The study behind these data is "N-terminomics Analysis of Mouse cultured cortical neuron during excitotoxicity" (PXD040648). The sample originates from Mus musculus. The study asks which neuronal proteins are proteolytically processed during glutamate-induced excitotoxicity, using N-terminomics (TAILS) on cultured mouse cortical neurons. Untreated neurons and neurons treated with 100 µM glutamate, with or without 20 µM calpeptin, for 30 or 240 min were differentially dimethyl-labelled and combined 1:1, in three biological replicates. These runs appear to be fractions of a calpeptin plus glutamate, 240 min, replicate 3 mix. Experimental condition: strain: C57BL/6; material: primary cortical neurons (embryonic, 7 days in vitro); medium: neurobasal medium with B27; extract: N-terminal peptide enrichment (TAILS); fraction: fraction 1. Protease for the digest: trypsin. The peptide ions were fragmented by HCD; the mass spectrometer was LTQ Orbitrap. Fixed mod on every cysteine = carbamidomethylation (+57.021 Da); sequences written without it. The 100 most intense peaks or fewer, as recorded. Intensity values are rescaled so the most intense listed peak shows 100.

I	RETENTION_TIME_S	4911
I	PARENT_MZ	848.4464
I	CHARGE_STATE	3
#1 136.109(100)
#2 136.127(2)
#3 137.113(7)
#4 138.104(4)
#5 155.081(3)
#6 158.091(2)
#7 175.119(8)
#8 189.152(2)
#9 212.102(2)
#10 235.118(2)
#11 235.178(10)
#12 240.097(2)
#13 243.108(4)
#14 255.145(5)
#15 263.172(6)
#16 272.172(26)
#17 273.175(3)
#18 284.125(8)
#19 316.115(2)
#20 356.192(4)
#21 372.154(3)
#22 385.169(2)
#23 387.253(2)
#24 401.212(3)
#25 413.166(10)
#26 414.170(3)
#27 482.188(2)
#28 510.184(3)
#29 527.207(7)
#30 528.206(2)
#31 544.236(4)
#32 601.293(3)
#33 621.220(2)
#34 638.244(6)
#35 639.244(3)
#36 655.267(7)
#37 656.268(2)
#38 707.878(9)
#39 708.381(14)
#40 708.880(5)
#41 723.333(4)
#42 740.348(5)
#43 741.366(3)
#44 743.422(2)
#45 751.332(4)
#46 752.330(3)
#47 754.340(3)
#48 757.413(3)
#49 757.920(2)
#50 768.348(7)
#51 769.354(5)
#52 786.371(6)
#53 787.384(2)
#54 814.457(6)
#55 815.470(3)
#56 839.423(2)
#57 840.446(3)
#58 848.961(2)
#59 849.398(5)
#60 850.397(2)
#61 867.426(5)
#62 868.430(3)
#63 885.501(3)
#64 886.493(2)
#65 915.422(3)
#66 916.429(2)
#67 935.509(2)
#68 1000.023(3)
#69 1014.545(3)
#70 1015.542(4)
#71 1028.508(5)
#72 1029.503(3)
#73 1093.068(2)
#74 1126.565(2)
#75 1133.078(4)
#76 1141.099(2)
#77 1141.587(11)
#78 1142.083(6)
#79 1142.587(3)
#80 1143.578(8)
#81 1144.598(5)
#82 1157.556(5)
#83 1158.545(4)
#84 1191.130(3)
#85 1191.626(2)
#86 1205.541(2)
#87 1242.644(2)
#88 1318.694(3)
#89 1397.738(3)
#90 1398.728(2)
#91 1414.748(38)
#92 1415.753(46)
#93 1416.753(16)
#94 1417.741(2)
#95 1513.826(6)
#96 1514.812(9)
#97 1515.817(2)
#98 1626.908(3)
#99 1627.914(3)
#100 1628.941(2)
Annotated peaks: 175.119 y1 | 272.172 y2 | 401.212 y3 | 601.293 y5 | 786.371 y7 | 915.422 y8 | 1028.508 y9 | 1157.556 y10 | 1414.748 y12 | 707.878 y12^2+ | 1513.826 y13 | 757.413 y13^2+ | 1626.908 y14 | 1141.099 y20^2+ | 263.172 b2 | 1628.941 b14 | 158.091 y1-NH3 | 255.145 y2-NH3 | 1397.738 y12-NH3 | 136.109 a1 | 235.178 a2 | 155.081 internal-PG | 243.108 internal-NQ | 284.125 internal-PGE | 316.115 internal-GEE | 356.192 internal-NQL | 372.154 internal-ENQ | 387.253 internal-PK(me2+4)E | 413.166 internal-PGEE | 527.207 internal-PGEEN | 655.267 internal-PGEENQ | 743.422 internal-PK(me2+4)EIEN | 137.113 a1 iso1 | 273.175 y2 iso1 | 414.170 internal-PGEE iso1 | 528.206 internal-PGEEN iso1 | 656.268 internal-PGEENQ iso1 | 708.381 y12^2+ iso1 | 708.880 y12^2+ iso2 | 757.920 y13^2+ iso1 | 916.429 y8 iso1 | 1029.503 y9 iso1 | 1415.753 y12 iso1 | 1416.753 y12 iso2 | 1627.914 y14 iso1
Proposed sequence: (me2+4)-MVPGEENQLVPK(me2+4)EIENAAEEPR
Posterior probability: 90%
Formula: C109H171[2H]8N29O38S
Error: -0.6 ppm
Intensity explained: 68%
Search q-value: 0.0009
Order not shown by the fragments: M1-V2, P3-Q8, P11-K12, N16-A17, A18-E19